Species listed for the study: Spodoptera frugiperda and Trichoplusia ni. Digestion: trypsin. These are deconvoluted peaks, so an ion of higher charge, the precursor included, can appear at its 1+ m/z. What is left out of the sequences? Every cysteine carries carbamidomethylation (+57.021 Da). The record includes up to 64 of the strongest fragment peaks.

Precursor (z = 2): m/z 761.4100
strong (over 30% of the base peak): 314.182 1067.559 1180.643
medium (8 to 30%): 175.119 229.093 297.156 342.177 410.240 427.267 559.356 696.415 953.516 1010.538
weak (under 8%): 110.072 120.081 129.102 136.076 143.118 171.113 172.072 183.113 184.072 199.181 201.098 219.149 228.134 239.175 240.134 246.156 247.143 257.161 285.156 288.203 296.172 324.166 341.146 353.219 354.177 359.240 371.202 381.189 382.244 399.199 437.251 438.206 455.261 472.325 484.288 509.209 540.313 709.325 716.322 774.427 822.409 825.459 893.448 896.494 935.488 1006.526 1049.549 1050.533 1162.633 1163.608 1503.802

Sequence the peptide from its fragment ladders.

With a charge of 2+, the precursor at m/z 761.4100 amounts to 1520.805 Da as a neutral molecule.

y ladder from the C-terminus, baseline water + proton = 19.018:
y1 175.119: +156.101 = R
y2 246.156: +71.037 = A
y3 359.240: +113.084 = L/I
y4 472.325: +113.085 = L/I
y5 559.356: +87.031 = S
y6 696.415: +137.059 = H
y7 825.459: +129.044 = E
y8 896.494: +71.035 = A
y9 953.516: +57.022 = G
y10 1010.538: +57.022 = G
y11 1067.559: +57.021 = G
y12 1180.643: +113.084 = L/I
How far from the last y ion to MH+? 341.17 = a gap of unknown composition

The b ions, taken from the N-terminus, build up from a proton (1.007):
b? 172.072: +171.065 = tentatively G + N, order unknown
b? 229.093: +57.021 = G
b? 342.177: +113.084 = L/I
b? 455.261: +113.084 = L/I

Partial sequence: <171.065>GLLGGGAEHSLLAR. Mass does not tell L from I, so L stands for either.

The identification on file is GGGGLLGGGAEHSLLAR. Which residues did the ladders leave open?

171.065: GGG, 171.064 by calculation
The peptide's calculated mass is 1520.806 Da.

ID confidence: 0.99
Marked peaks:
y1: 175.119
y2: 246.156
y3: 359.240
y4: 472.325
y5: 559.356
y6: 696.415
y7: 825.459
y8: 896.494
y9: 953.516
y10: 1010.538
y11: 1067.559
y12: 1180.643
b3: 172.072
b4: 229.093
b5: 342.177
b6: 455.261
y11-H2O: 1049.549
y11-NH3: 1050.533
y12-H2O: 1162.633
y12-NH3: 1163.608
b5-H2O: 324.166
b6-H2O: 437.251
a4: 201.098
a5: 314.182
a6: 427.267
internal GL-CO: 143.118
internal GL: 171.113
internal GGL: 228.134
internal GGGL: 285.156
imm. H: 110.072